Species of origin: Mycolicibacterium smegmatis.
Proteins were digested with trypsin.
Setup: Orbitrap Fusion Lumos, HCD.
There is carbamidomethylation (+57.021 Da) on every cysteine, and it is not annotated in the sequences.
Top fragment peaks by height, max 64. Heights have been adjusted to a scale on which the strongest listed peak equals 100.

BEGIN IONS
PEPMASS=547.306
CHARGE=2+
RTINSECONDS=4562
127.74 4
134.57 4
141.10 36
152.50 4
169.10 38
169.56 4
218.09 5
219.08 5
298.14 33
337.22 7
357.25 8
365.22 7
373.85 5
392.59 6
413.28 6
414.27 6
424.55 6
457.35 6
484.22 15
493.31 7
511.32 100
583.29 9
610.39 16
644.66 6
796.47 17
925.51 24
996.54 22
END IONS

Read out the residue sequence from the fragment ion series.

Precursor m/z 547.306 at 2+ works out to 1092.597 Da neutral mass.

y ladder as read from the C-terminus, with water plus a proton (19.018) as the base:
y 357.25: +338.23 = an unread stretch
y 414.27: +57.02 = G
y 511.32: +97.05 = P
y 610.39: +99.07 = V
y 796.47: +186.08 = W
y 925.51: +129.04 = E
y 996.54: +71.03 = A
From the last y ion up to MH+: 97.06 = P

Take a proton (1.007) as the start and read the b series from the N-terminus:
b2 169.10: +168.09 = a gap that could be A + P
b3 298.14: +129.04 = E
b4 484.22: +186.08 = W
b5 583.29: +99.07 = V

Combined: PAEWVPG<gap 338.23>. These steps give only the mass of each gap.

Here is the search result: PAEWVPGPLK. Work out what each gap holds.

338.23: PLK, 338.232 by calculation
Its calculated mass is 1092.597 Da, and the precursor gives 1092.597.

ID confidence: confident, 99%
Marked peaks: 357.25 y3+ | 414.27 y4+ | 511.32 y5+ | 610.39 y6+ | 796.47 y7+ | 925.51 y8+ | 996.54 y9+ | 169.10 b2+ | 298.14 b3+ | 484.22 b4+ | 583.29 b5+ | 141.10 a2+ | 365.22 int PGPL